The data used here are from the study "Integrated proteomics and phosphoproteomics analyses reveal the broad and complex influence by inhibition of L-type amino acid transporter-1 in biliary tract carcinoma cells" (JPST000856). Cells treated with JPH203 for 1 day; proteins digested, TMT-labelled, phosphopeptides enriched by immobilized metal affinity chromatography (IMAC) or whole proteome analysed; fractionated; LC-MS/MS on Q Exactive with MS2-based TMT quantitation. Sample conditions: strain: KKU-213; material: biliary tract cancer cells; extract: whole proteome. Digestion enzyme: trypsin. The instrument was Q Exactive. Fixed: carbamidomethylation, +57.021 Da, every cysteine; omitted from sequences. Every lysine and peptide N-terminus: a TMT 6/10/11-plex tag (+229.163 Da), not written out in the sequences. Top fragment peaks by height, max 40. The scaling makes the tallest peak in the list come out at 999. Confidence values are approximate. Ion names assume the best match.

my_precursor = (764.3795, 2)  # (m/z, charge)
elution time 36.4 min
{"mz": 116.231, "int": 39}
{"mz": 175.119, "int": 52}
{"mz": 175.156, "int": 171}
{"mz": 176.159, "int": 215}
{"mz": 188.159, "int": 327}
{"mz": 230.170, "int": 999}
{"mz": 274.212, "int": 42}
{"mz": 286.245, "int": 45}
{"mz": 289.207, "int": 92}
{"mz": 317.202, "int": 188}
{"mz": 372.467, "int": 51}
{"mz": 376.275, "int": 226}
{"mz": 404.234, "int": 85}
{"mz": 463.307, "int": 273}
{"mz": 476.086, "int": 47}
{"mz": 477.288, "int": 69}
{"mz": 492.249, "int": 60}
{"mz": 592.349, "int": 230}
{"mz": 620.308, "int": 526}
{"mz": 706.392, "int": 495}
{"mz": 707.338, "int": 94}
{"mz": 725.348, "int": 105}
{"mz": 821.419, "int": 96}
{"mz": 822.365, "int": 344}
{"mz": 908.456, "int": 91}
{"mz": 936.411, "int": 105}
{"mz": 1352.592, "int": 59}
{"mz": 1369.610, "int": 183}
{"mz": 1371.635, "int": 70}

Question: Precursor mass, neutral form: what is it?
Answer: The calculation (m/z − 1.00728) × 2 returns 1526.744 Da.

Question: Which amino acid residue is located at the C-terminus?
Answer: Residue: lysine (K).

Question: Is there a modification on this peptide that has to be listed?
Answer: Yep: deamidation on N6.

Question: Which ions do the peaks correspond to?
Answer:
mz,ion
376.275,y1 +K
463.307,y2 +S
592.349,y3 +E
706.392,y4 +N
821.419,y5 +N(deam)
908.456,y6 +S
317.202,b1 +S
404.234,b2 +S
620.308,b4 +TD
707.338,b5 +S
822.365,b6 +N(deam)
936.411,b7 +N
289.207,a1
477.288,a3
230.170,whole tag

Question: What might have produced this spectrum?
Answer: SSTDSN(deam)NESK - 99%

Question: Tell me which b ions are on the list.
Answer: b1, b2, b4, b5, b6 and b7.